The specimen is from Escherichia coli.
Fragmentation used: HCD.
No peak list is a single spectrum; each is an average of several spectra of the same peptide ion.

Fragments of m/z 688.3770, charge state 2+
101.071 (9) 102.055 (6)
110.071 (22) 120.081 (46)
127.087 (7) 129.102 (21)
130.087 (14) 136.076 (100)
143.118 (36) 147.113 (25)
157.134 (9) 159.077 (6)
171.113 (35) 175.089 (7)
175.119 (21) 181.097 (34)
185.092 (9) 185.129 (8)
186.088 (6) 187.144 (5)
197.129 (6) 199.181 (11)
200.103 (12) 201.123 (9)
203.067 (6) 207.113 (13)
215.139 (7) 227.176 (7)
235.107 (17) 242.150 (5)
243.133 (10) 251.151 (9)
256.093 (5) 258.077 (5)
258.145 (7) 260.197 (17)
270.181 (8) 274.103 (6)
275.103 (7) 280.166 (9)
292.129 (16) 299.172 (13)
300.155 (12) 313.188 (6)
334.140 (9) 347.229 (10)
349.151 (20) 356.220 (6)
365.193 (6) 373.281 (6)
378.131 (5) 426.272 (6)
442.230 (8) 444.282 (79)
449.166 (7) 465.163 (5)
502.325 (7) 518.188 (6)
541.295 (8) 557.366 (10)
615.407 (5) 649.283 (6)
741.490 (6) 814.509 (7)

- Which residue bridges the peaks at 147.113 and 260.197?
  Observed 113.084, residue mass 113.084, matched to leucine or isoleucine (L/I).

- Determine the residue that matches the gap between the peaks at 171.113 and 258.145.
  Observed 87.032, residue mass 87.032, matched to serine (S).

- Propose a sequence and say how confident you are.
  1. VASDFDALIPSLK: secure, 99%

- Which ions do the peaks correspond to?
  120.081 [immonium F], 129.102 [y1-H2O], 130.087 [y1-NH3], 143.118 [a2], 147.113 [y1], 171.113 [b2], 256.093 [ASD-H2O internal], 258.145 [b3], 260.197 [y2], 274.103 [ASD internal], 300.155 [DAL internal], 334.140 [FDA internal], 347.229 [y3], 378.131 [DFD internal], 426.272 [y4-H2O], 444.282 [y4], 449.166 [DFDA internal], 465.163 [SDFD internal], 557.366 [y5], 741.490 [y7]